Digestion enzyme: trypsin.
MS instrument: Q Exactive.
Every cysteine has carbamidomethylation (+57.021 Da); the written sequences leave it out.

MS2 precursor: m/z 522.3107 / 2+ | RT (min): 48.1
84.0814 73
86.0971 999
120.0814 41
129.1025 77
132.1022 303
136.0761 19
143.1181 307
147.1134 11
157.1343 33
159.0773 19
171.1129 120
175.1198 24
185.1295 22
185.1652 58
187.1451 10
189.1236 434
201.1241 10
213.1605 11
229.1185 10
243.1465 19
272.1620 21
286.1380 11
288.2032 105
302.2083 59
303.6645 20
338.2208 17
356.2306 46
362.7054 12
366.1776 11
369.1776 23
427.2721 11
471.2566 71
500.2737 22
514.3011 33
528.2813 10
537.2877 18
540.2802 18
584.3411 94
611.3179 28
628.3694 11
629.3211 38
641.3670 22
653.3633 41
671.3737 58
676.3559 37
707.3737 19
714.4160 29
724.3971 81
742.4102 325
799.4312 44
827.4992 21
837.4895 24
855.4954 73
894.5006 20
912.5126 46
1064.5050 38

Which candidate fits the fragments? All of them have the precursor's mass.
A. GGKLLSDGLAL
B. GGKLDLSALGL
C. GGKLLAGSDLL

The peptide is GGKLDLSALGL (B). Tally of matched b and y ions: 5 for A, 11 for B and 5 for C.

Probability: 99%
Interpreted peaks:
m/z 84.0814: imm. K-17
m/z 86.0971: imm. L/I
m/z 132.1022: y1
m/z 157.1343: internal AL-28
m/z 159.0773: internal SA
m/z 171.1129: y2-18
m/z 185.1295: internal AL
m/z 189.1236: y2
m/z 201.1241: internal LS
m/z 229.1185: internal LD
m/z 243.1465: b3
m/z 272.1620: internal LSA
m/z 302.2083: y3
m/z 338.2208: b4-18
m/z 356.2306: b4
m/z 362.7054: b8-18^2
m/z 471.2566: b5
m/z 584.3411: b6
m/z 653.3633: b7-18
m/z 671.3737: b7
m/z 714.4160: a8
m/z 724.3971: b8-18
m/z 742.4102: b8
m/z 827.4992: a9
m/z 837.4895: b9-18
m/z 855.4954: b9
m/z 894.5006: b10-18
m/z 912.5126: b10